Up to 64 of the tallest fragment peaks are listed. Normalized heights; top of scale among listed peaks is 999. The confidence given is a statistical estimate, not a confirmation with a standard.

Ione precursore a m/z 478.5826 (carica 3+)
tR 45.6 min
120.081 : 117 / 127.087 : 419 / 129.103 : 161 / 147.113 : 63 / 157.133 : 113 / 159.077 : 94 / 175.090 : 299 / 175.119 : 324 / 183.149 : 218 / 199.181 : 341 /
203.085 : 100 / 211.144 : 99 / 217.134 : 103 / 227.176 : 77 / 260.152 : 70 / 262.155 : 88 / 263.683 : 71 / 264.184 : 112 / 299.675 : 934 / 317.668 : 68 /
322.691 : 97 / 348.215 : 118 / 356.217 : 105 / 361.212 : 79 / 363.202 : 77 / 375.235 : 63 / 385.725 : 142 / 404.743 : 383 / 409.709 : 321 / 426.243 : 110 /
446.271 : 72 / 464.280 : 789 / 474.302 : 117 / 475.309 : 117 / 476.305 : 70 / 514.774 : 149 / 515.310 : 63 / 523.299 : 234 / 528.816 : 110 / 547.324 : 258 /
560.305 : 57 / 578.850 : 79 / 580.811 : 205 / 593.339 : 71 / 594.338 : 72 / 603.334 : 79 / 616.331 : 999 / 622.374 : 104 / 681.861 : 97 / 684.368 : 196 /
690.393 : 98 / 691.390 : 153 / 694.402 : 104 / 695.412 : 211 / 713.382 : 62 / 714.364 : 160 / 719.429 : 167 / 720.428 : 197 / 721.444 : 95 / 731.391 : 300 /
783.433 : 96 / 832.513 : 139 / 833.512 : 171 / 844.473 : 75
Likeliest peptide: AMAGARDAPFSALR
Estimated confidence: 0.99
Other possibilities: none close
Elemental formula: C61H100N20O18S
Calculated monoisotopic mass: 1432.7245 Da
Mass error: +1.0 ppm
Intensity explained: 20%
Backbone bonds with an ion: 6 of 13
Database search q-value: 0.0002
Observed mass: 1432.726 Da
Stretches of unproven order: A1-M2, G4-A8, S11-L13
Peak annotations: 616.331 [y12^2+], 175.119 [y1], 175.090 [a2], 580.811 [y11^2+], 120.081 [Imm-F], 203.085 [b2], 690.393 [y6], 446.271 [y4], 593.339 [y5]
Likely interfering peptide: LPPPAAPPPAPPPGR/3 at m/z 477.94, with 211.144 [b2], 426.243 [y4], 523.299 [y5], 547.324 [b6], 594.338 [y6], 691.390 [y7]

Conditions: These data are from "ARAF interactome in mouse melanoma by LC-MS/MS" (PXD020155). The sample was obtained from Mus musculus. Sample conditions: strain: NRAS-mutated mouse melanoma cells; material: cultured melanoma cells; medium: HAM F-12 with 10% fetal bovine serum; extract: anti-ARAF immunoprecipitation, on-bead tryptic digest. The proteins were cleaved with trypsin. The fragmentation method was HCD, and the measurements were made on Q Exactive HF-X.